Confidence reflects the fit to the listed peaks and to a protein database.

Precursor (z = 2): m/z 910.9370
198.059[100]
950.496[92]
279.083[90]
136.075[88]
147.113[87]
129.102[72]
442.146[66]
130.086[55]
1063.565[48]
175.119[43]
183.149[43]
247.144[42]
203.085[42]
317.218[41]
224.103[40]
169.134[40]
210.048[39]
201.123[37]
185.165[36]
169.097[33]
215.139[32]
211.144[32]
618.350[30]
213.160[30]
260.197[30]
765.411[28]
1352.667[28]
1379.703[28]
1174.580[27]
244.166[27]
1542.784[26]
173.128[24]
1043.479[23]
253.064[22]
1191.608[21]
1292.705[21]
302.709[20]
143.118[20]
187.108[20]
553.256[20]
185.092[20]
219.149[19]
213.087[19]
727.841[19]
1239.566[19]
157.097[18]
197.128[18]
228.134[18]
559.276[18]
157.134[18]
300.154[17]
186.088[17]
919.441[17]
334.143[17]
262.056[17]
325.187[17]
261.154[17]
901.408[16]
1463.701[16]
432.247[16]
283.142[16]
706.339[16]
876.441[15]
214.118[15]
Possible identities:
1. MM[Oxidation]YSTQIGQFSVDGIK: 75%
2. M[Oxidation]MYSTQIGQFSVDGIK: 20%
Protein's organism: Caenorhabditis elegans
Annotated peaks (top candidate): 950.496 y9, 279.083 b2, 136.075 imm Y, 147.113 y1, 129.102 y1-H2O, 442.146 b3, 130.086 y1-NH3, 1063.565 y10, 317.218 y3, 618.350 y6, 260.197 y2, 765.411 y7, 1379.703 y13, 1542.784 y14, 432.247 y4, 876.441 y8-NH3

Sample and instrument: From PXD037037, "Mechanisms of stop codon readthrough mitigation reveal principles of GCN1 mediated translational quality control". The study covers Caenorhabditis elegans and Homo sapiens. Digestion enzyme: trypsin. Peptides were fragmented with HCD and the spectra were recorded on Q Exactive HF.